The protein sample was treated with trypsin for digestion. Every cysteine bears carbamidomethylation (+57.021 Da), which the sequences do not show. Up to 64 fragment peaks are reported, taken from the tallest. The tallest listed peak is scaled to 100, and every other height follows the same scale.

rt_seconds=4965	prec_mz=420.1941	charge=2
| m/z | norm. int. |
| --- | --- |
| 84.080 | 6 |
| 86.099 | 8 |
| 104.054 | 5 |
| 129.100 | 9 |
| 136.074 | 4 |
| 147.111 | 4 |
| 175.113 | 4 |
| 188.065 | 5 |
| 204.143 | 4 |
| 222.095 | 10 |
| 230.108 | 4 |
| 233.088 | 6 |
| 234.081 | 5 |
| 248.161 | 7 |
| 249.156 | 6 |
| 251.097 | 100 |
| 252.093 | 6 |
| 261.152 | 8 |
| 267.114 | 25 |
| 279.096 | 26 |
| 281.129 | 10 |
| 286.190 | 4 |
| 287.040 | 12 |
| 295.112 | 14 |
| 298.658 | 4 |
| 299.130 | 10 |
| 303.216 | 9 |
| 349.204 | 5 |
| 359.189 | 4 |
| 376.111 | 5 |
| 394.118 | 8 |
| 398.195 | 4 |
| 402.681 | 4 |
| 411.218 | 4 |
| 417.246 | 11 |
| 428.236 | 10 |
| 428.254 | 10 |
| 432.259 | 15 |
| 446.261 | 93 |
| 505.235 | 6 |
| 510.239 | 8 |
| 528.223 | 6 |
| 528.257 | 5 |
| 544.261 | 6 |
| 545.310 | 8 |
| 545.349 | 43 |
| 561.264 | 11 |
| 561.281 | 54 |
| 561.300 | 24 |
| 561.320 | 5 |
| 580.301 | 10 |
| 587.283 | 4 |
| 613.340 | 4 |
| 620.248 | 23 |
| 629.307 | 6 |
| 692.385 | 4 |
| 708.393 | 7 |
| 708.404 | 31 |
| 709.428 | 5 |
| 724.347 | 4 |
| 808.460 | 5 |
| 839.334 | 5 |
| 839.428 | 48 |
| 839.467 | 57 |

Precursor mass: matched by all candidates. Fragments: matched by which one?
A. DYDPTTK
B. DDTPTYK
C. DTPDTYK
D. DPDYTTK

DYDPTTK, labeled A.

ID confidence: 90%
Marked peaks:
m/z 84.080: imm(K-NH3)
m/z 129.100: y1-H2O
m/z 136.074: imm(Y)
m/z 147.111: y1
m/z 248.161: y2
m/z 251.097: a2
m/z 279.096: b2
m/z 349.204: y3
m/z 376.111: b3-H2O
m/z 394.118: b3
m/z 428.254: y4-H2O
m/z 446.261: y4
m/z 544.261: y5-NH3
m/z 561.281: y5
m/z 724.347: y6